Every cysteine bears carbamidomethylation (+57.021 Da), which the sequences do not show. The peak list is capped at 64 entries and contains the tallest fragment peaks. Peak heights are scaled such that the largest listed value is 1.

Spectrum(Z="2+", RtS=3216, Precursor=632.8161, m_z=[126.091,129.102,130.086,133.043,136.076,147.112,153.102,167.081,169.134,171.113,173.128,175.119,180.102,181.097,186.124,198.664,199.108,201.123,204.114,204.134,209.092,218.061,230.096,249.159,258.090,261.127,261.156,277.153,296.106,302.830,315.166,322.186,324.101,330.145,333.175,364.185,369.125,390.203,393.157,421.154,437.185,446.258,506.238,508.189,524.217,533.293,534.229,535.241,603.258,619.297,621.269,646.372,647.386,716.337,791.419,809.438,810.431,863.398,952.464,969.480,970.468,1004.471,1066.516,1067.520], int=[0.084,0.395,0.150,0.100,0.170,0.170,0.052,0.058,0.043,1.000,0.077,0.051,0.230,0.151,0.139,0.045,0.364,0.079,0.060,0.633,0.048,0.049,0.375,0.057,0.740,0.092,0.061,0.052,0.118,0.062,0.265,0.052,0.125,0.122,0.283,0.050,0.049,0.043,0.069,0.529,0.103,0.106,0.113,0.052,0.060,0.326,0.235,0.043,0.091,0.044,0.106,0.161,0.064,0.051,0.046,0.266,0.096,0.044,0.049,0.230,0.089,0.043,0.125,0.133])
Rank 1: PTPCYISIEGK
Reliability: weak, 50%
Other contenders: PTPCYLSIEGK [weak, 50%]
The I/L forms fit the peaks equally well.
Assignments (top candidate):
y1-H2O 129.102
y1-NH3 130.086
immonium C(cam) 133.043
immonium Y 136.076
y1 147.112
a2 171.113
internal IS-CO 173.128
b2-H2O 181.097
y2-H2O 186.124
b2 199.108
internal IS 201.123
y2 204.134
internal PC-CO 230.096
internal YI-CO 249.159
internal PC 258.090
internal YI 277.153
internal CY-CO 296.106
y3-H2O 315.166
internal CY 324.101
y3 333.175
internal YIS 364.185
internal PCY 421.154
internal CYI 437.185
y4 446.258
internal CYIS 524.217
y5 533.293
internal PCYIS 621.269
y6 646.372
y7-H2O 791.419
y7 809.438
y8 969.480
y9 1066.516
y9 13C 1067.520

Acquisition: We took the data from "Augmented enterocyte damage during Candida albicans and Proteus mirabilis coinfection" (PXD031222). Species listed for the study: Candida albicans and Proteus mirabilis HI4320. Proteins were cut into peptides with trypsin. The mass spectrometer was Q Exactive HF.